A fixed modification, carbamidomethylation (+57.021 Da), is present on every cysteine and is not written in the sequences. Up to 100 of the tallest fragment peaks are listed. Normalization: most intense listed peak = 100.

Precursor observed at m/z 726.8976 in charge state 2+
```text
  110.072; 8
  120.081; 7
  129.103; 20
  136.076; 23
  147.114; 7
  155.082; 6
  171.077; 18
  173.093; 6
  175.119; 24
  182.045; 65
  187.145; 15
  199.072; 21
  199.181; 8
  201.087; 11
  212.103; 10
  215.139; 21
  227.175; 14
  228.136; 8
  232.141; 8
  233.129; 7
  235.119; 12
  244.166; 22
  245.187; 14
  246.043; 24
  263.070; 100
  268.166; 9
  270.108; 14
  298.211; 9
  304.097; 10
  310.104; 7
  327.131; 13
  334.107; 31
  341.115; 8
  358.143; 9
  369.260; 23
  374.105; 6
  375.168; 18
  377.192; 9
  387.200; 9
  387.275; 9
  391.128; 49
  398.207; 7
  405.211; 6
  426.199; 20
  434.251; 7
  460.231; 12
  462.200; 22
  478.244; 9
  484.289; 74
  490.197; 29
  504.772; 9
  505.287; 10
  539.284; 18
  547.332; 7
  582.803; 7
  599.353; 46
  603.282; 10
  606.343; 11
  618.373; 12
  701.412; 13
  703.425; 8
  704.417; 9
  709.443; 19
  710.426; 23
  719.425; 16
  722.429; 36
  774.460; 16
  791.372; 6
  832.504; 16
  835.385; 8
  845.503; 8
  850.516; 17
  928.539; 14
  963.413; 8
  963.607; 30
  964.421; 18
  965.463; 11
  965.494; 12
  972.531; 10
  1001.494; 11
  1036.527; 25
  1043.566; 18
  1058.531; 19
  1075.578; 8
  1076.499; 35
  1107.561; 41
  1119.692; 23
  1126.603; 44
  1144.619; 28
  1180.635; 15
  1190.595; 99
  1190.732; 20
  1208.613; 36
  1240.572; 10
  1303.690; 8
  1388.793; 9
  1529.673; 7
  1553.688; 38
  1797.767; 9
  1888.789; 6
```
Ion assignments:
mz,ion
263.070,b2
1190.595,b12-H2O
391.128,b4
1107.561,b11
722.429,y7
1208.613,b12
334.107,b3
963.607,y9
490.197,b5
1144.619,b12-CH4SO
1036.527,b10
1119.692,y11
462.200,a5
199.072,b2-CH4SO
426.199,b5-CH4SO
1190.732,y12
1043.566,b11-CH4SO
375.168,internal M[Oxidation]AGV
539.284,b6-CH4SO
850.516,y8
832.504,y8-H2O
245.187,y2
270.108,b3-CH4SO
227.175,y2-H2O
327.131,b4-CH4SO
965.494,b9
972.531,b10-CH4SO
603.282,b6
377.192,internal PHAA
478.244,internal PHAAT
704.417,y7-H2O
110.072,imm. H
1303.690,b13-H2O
228.136,internal AGV
434.251,internal KPHA
Best match: DM[Oxidation]AGVLKPHAATLL, probability 0.99
PTMs: oxidation on M2
Chemical formula: C64H109N17O19S
Precursor mass error: +0.0 ppm
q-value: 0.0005
Measured neutral mass: 1451.781 Da
Peptide ends: one end was not made by the enzyme

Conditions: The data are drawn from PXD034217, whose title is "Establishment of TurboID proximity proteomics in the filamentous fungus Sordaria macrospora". Sample organism: Sordaria macrospora. Sample details: material: mycelium; medium: Sordaria Westergaard's medium with 50 nM biotin and 40 mg/L arginine; time: 4 days growth; treatment: biotin boost 10 µM, 30 min; extract: biotin affinity purification (Strep-Tactin). The peptides result from digestion with trypsin. These spectra were measured on Q Exactive HF. Processing: isotope clusters collapsed and converted to charge 1; other peaks left as measured.